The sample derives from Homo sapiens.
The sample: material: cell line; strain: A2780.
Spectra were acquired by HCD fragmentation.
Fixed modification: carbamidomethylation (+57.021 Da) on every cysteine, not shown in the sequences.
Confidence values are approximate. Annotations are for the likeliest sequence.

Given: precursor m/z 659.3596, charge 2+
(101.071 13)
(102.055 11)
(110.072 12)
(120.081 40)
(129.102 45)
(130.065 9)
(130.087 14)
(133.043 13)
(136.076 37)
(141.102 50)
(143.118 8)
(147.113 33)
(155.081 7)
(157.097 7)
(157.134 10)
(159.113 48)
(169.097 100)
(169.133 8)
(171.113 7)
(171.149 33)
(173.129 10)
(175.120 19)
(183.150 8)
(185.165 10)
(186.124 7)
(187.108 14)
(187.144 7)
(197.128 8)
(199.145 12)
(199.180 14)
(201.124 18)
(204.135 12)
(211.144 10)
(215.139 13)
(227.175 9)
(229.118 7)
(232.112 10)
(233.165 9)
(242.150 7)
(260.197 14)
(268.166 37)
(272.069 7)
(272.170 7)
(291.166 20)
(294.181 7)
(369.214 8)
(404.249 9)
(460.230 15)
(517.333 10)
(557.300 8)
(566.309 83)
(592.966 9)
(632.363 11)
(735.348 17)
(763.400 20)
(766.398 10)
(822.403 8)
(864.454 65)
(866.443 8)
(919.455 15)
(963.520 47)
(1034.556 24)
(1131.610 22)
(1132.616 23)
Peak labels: y1+ +K = 147.113, y2+ +G = 204.135, y3+ +S = 291.166, y4+ +L = 404.249, y5+ +L = 517.333, y6+ +D = 632.363, y7+ +M = 763.400, y8+ +T = 864.454, y9+ +V = 963.520, y10+ +A = 1034.556, y11+ +P = 1131.610, y11++ = 566.309, b2+ +SV = 187.108, y1-H2O+ = 129.102, y1-NH3+ = 130.087, y2-H2O+ = 186.124, y11-H2O++ = 557.300, b2-H2O+ = 169.097, a2+ = 159.113, AV-CO internal = 143.118, VP-CO internal = 169.133, AV internal = 171.113, VT-CO internal = 173.129, VP internal = 197.128, LL-CO internal = 199.180, VT internal = 201.124, LL internal = 227.175, DL internal = 229.118, VPA internal = 268.166, PAVT internal = 369.214, y11+ 13C = 1132.616
Candidate: SVPAVTMDLLSGK (very strong)
PTMs: none; Molecular formula: C57H100N14O19S; Calculated mass: 1316.7010 Da; Backbone bonds with an ion: 11 of 12; Species: Homo sapiens; Measured neutral mass: 1316.705 Da; Order not shown by the fragments: S1-V2